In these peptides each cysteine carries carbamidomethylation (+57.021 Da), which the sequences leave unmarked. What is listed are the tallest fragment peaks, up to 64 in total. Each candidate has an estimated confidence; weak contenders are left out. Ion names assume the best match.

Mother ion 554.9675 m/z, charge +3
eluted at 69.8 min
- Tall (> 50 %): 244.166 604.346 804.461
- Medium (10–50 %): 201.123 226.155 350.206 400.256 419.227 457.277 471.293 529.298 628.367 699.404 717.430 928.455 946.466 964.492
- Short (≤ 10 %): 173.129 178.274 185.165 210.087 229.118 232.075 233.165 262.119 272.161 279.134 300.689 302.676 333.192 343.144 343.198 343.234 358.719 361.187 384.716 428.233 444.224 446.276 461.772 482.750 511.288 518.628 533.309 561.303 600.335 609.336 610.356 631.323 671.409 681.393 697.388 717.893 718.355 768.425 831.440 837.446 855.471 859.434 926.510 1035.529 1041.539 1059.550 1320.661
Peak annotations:
244.166 y2
343.234 y3
400.256 y4
457.277 y5
604.346 y6
302.676 y6++
717.430 y7
804.461 y8
964.492 y9
482.750 y9++
1035.529 y10
717.893 y14++
229.118 b2
529.298 b5
628.367 b6
699.404 b7
350.206 b7++
859.434 b8
946.466 b9
1059.550 b10
1320.661 b13
226.155 y2-H2O
511.288 b5-H2O
610.356 b6-H2O
681.393 b7-H2O
928.455 b9-H2O
1041.539 b10-H2O
201.123 a2
671.409 a7
831.440 a8
232.075 AC internal
262.119 FGG internal
272.161 TAV internal
343.198 TAVA internal
361.187 FGGV internal
Putative IDs:
- DIKTAVACSLFGGVPK 99%
Modified residues: only the fixed ones
Elemental formula: C74H123N19O22S
Theoretical neutral mass: 1661.8811 Da
Precursor error: -0.2 ppm
Intensity explained: 80%
Protein: DNA replication licensing factor MCM2 (MCM2, P29469)
Species: Saccharomyces cerevisiae
Order taken from the database: D1-I2, K3-A5, P15-K16

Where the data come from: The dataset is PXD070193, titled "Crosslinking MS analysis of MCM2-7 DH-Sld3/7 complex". The specimen is from Saccharomyces cerevisiae. Sample details: run type: fraction series; material: purified MCM2-7 double hexamer-Sld3/Sld7 protein complex; treatment: BS3 crosslinking; dose: 5 mM BS3; extract: tryptic peptides, size exclusion enriched crosslinked peptides; fraction: SEC fraction 10. The proteins had been digested by trypsin. Instrument = Orbitrap Fusion Lumos.